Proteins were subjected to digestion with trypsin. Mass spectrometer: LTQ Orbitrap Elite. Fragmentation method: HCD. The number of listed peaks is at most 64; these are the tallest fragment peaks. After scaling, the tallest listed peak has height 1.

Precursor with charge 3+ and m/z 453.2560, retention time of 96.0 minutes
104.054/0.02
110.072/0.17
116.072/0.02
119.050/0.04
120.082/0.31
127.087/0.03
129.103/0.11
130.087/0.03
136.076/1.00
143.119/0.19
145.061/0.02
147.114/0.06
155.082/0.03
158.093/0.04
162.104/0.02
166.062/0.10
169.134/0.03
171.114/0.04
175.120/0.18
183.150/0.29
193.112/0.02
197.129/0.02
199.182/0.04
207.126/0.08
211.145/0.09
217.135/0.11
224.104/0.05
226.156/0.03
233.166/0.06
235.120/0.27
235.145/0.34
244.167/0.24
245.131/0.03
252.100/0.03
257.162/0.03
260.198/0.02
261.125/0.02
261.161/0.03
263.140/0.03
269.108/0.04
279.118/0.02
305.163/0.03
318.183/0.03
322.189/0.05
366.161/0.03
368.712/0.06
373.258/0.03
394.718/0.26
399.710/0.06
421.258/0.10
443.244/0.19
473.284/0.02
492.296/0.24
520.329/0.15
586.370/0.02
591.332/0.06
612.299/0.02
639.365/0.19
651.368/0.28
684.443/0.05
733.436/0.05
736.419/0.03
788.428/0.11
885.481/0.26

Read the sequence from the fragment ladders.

The 3+ precursor at m/z 453.2560 corresponds to a neutral mass of 1356.746 Da.

We read the y series from the C-terminus, starting from water plus a proton (19.018):
y1 175.120: +156.102 = R
y3 373.258: +198.138 = tentatively V + V
y4 520.329: +147.071 = F
y5 651.368: +131.039 = M
y6 788.428: +137.060 = H
y7 885.481: +97.053 = P
Taking the last y ion from MH+ leaves 472.27 = a gap, left open

These singly charged ions give only part of the sequence: <gap 472.27>PHMF<gap 198.138>R.

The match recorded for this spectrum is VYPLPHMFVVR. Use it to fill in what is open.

VYPL accounts for the 472.27 gap (calc. 472.269).
VV accounts for the 198.138 gap (calc. 198.137).
Whole peptide: calculated 1356.738 Da, measured 1356.746.

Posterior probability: 0.99
Ion assignments: 104.054: M immonium, 110.072: H immonium, 120.082: F immonium, 136.076: Y immonium, 158.093: y1-NH3+, 175.120: y1+, 183.150: internal-PL-CO, 207.126: internal-PH-CO, 211.145: internal-PL, 235.120: internal-PH, 235.145: a2+, 245.131: b2-H2O+, 257.162: y2-NH3+, 261.125: internal-YP, 263.140: b2+, 269.108: internal-HM, 279.118: internal-MF, 366.161: internal-PHM, 373.258: y3+, 394.718: y6++, 443.244: y7++, 520.329: y4+, 612.299: internal-PHMFV, 651.368: y5+, 788.428: y6+, 885.481: y7+